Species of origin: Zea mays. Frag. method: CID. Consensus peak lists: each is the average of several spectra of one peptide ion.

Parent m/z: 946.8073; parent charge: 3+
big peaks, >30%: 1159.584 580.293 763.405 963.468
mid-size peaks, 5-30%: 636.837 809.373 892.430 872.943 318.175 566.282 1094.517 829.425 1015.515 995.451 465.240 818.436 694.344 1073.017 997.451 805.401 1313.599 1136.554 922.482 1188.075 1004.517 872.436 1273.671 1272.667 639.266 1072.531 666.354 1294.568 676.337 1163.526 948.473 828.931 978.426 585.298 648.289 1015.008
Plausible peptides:
1. GIFFTQ[Deamidated]DWVSMPGVIPVASGGIHVWH [99%]
Mods: deamidation on Q6 | Formula: C135H192N32O34S | Calculated mass: 2837.3999 Da | From protein: Ribulose bisphosphate carboxylase large chain (rbcL, P00874) | Location: 361-386
Fragment annotation: b3 318.18, b4 465.24, b5 566.28, y11^2 580.29, y12^2 636.84, y15^2 763.41, y7 805.40, y16^2 828.93, y17^2 872.44, y17^2 isotope 872.94, y8 892.43, y9 963.47, b8-H2O 978.43, y19^2 1015.01, y20^2 1072.53, y20^2 isotope 1073.02, y11 1159.58, y12 1272.67, y12 isotope 1273.67, b11 1313.60